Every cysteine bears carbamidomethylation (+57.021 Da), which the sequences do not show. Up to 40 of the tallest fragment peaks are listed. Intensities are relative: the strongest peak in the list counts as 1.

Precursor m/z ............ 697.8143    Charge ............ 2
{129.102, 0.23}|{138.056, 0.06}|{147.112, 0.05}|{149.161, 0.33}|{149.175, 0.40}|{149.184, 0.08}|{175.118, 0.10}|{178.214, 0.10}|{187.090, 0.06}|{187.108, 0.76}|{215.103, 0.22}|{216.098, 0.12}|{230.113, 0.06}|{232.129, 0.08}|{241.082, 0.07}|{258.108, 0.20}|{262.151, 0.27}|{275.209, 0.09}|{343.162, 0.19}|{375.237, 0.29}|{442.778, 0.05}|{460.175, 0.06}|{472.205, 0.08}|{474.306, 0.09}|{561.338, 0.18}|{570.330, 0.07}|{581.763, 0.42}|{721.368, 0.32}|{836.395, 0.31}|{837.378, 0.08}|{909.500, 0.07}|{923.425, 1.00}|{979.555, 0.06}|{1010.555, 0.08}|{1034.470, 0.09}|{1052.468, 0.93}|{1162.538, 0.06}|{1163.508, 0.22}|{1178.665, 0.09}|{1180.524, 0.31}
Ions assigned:
y1 +R	175.118
y2 +S	262.151
y3 +L	375.237
y4 +V	474.306
y5 +S	561.338
y6 +C	721.368
y7 +D	836.395
y8 +S	923.425
y9 +E	1052.468
y10 +Q	1180.524
b2 +DV	215.103
b3 +Q	343.162
b4 +E	472.205
y9-H2O	1034.470
y10-NH3	1163.508
y10-H2O 2+	581.763
a2	187.108
int(QE-CO)	230.113
int(QE)	258.108
Call: DVQESDCSVLSR
Reliability: near certain, 99%
Also possible: none close
Modified residues: only the fixed ones
Chemical formula: C54H91N17O24S
Calculated monoisotopic mass: 1393.6144 Da
Matched intensity: 73%
Cleavages seen: 10 of 11
Measured neutral mass: 1393.614 Da
Order taken from the database: D1-V2

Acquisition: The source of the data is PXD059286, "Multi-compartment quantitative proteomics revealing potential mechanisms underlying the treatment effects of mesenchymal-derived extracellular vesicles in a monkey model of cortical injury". The sample was sourced from Macaca mulatta. Sample details: material: depleted plasma; health: cortical injury of primary motor cortex; time: 14 days after injury (before second infusion). Digestion was done with trypsin. Tandem mass spectra were obtained on Orbitrap Fusion Lumos by means of HCD fragmentation.